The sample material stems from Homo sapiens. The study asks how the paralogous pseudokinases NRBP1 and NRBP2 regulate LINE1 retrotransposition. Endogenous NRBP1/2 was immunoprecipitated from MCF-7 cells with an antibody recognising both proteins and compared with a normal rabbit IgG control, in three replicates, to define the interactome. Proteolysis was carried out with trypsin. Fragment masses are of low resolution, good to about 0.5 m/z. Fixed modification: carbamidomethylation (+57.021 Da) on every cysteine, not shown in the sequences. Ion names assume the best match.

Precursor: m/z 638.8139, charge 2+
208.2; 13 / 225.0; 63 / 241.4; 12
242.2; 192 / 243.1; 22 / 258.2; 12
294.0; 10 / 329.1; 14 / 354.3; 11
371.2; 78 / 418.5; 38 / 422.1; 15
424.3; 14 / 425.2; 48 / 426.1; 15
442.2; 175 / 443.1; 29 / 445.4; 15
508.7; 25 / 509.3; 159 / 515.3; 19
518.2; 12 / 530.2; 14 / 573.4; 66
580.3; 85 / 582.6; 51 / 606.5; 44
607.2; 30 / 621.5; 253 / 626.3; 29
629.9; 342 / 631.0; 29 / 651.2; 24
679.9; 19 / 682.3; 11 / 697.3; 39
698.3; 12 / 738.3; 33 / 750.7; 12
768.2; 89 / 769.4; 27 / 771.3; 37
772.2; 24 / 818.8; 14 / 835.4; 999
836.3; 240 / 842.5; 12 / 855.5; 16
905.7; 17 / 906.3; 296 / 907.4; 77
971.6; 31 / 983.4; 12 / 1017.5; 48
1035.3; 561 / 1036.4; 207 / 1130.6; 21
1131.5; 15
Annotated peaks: {"y8": 835.4, "y10": 1035.3, "precursor-H2O^2+": 629.9, "y9": 906.3, "y8 13C": 836.3, "y10 13C": 1036.4, "b2": 242.2, "b4": 442.2, "y4": 509.3, "b8": 768.2, "y5": 580.3, "b3": 371.2, "y9 13C": 907.4, "b2-NH3": 225.0, "b4-NH3": 425.2, "y10-H2O": 1017.5, "b7": 697.3, "y7": 738.3, "b4 13C": 443.1, "b6": 626.3, "y6": 651.2, "b11": 1130.6, "b11 13C": 1131.5, "b4-NH3 13C": 426.1, "b7 13C": 698.3}
Call: LQEAPSAASQM(+15.99)K
How sure: confident
PTMs: oxidation on M11; Cleavages seen: 8 of 11; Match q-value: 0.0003; Protein match: Protein PRRC2B (PRRC2B, Q5JSZ5); Protein positions: 2201-2212; Taxon: Homo sapiens